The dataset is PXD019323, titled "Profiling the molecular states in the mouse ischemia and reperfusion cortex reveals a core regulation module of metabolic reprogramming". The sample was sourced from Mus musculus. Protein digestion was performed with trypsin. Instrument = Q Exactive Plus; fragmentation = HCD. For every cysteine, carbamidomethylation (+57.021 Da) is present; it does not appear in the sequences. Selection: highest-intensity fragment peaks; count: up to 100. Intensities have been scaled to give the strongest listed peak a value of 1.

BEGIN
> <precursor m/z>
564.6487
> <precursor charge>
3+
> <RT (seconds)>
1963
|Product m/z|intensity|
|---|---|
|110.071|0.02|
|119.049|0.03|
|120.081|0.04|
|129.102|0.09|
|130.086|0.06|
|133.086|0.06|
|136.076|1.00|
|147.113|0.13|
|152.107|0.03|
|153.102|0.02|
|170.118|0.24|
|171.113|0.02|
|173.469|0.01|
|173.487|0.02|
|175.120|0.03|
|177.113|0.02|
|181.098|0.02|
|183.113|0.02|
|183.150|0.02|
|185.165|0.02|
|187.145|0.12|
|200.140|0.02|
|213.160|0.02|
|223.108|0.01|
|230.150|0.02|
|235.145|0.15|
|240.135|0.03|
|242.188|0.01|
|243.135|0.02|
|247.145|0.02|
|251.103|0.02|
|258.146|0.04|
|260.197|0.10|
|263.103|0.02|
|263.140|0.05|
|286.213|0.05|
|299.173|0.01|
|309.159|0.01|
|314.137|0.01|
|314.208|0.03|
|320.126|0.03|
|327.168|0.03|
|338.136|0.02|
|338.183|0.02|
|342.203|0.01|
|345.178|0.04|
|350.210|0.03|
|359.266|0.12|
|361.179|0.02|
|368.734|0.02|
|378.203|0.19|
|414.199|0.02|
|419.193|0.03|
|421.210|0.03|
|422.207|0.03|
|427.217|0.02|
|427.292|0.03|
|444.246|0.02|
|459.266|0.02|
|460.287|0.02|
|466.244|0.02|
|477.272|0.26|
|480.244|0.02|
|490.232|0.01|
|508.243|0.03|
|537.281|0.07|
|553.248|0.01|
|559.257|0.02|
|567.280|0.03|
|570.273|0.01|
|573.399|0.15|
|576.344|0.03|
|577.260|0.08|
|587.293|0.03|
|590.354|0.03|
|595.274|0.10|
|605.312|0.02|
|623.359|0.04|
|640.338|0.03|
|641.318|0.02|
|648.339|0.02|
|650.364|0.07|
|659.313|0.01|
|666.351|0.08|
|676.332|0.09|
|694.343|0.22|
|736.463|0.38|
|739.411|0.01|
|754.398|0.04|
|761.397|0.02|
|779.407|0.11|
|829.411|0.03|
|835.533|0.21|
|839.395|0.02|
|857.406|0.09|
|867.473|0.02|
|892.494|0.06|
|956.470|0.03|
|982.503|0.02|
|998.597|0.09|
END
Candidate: KESYSVYVYK[hydroxyisobutyryl]VLK [90%]
Mods: hydroxyisobutyrylation on K10
Formula: C81H126N16O23
Calculated mass: 1690.9182 Da
Intensity explained: 72%
Cleavages seen: 11 of 12
Measured neutral mass: 1690.924 Da
Residues the ladder does not order: K1-E2
Matched peaks: y1+ (147.113) | y2+ (260.197) | y3+ (359.266) | y4+ (573.399) | y5+ (736.463) | y5++ (368.734) | y6+ (835.533) | y7+ (998.597) | b2+ (258.146) | b3+ (345.178) | b4+ (508.243) | b5+ (595.274) | b6+ (694.343) | b7+ (857.406) | b8+ (956.470) | y1-H2O+ (129.102) | y1-NH3+ (130.086) | y2-H2O+ (242.188) | b2-H2O+ (240.135) | b3-H2O+ (327.168) | b4-H2O+ (490.232) | b5-H2O+ (577.260) | b6-H2O+ (676.332) | b7-H2O+ (839.395) | a2+ (230.150) | a4+ (480.244) | a5+ (567.280) | a6+ (666.351) | a7+ (829.411) | internal VL-CO (185.165) | internal VL (213.160) | internal SY-CO (223.108) | internal VY-CO (235.145) | internal SY (251.103) | internal VY (263.140) | internal K[hydroxyisobutyryl]V-CO (286.213) | internal K[hydroxyisobutyryl]V (314.208) | internal SYS-H2O (320.126) | internal SYS (338.136) | internal YK[hydroxyisobutyryl]-CO (350.210) | internal YK[hydroxyisobutyryl] (378.203) | internal K[hydroxyisobutyryl]VL (427.292) | internal VYK[hydroxyisobutyryl] (477.272) | internal VYK[hydroxyisobutyryl]V (576.344) | internal YK[hydroxyisobutyryl]VL (590.354) | internal YVYK[hydroxyisobutyryl] (640.338) | immonium Y (136.076)